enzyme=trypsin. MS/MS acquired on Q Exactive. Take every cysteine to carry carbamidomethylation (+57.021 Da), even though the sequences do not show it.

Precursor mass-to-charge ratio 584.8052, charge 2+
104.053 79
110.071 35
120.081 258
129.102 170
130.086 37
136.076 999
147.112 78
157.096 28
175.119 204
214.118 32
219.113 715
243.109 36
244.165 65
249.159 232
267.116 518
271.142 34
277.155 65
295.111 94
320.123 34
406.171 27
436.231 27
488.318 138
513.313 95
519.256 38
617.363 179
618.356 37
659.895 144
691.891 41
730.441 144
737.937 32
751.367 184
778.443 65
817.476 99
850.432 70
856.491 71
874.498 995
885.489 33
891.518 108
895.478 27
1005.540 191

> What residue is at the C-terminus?
Arginine, i.e. R.

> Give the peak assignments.
175.12 [y1+] | 488.32 [y4+] | 617.36 [y5+] | 730.44 [y6+] | 817.48 [y7+] | 874.50 [y8+] | 1005.54 [y9+] | 295.11 [b2+] | 856.49 [y8-H2O+] | 267.12 [a2+] | 104.05 [immonium M] | 136.08 [immonium Y]

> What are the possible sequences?
YMGSIESLIR
Assignment confidence: 0.99

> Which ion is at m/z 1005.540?
It is y9+ at m/z 1005.540: the last 9 residues (MGSIESLIR), charge 1+.

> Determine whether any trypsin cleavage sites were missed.
Missed cleavages: none.